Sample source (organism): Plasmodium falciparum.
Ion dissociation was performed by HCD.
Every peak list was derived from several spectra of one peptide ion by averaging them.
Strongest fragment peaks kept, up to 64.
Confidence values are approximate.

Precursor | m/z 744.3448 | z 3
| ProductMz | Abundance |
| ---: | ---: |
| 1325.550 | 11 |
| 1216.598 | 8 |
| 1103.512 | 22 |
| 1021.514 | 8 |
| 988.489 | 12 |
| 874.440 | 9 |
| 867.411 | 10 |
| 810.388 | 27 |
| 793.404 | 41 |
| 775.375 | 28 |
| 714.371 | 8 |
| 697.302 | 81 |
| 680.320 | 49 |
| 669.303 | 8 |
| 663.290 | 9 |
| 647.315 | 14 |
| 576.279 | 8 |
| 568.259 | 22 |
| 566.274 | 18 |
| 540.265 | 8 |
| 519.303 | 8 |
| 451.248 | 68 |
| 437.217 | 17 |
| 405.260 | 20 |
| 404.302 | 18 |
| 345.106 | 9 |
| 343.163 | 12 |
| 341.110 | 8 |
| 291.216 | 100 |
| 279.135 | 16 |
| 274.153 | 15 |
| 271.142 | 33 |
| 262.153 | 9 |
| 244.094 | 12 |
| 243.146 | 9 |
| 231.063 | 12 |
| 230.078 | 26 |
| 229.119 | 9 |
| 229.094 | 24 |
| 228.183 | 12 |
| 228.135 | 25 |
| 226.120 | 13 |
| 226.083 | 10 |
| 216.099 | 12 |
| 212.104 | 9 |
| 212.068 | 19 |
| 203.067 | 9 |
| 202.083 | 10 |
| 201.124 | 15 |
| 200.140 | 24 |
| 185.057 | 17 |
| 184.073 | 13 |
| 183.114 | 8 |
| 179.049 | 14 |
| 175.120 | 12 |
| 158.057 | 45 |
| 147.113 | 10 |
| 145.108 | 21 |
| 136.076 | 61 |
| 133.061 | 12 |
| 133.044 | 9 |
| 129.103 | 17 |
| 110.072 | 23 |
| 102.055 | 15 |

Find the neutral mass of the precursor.
2230.013 Da, from (m/z − 1.00728) × 3.

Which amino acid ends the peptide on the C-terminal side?
Lysine, written K.

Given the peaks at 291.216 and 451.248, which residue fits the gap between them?
It works out to 160.032, which fits cysteine (C) with carbamidomethylation (residue mass 160.031).

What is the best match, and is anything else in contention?
(+144.10)-EYMEIGNNDDIINDC(+57.02)K(+144.10) - very high, 99%

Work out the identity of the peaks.
291.216 is y1, 451.248 is y2, 566.274 is y3, 680.320 is y4, 793.404 is y5, 1021.514 is y7, 274.153 is b1, 437.217 is b2, 568.259 is b3, 697.302 is b4, 810.388 is b5, 867.411 is b6, 1325.550 is b10, 663.290 is y4-NH3, 540.265 is a3, 669.303 is a4, 200.140 is int(IN-CO), 201.124 is int(DI-CO), 202.083 is int(ND-CO), 203.067 is int(DD-CO), 228.135 is int(IN), 229.094 is int(NN), 229.119 is int(DI), 230.078 is int(ND), 231.063 is int(DD), 343.163 is int(IND), 345.106 is int(NDD), 102.055 is E immonium, 133.044 is C(cam) immonium, 136.076 is Y immonium, 145.108 is cleaved tag

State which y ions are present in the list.
y1, y2, y3, y4, y5 and y7.

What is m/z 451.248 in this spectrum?
m/z 451.248: y2, the last 2 residues (CK), charge 1+.

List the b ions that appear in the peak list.
b1, b2, b3, b4, b5, b6 and b10.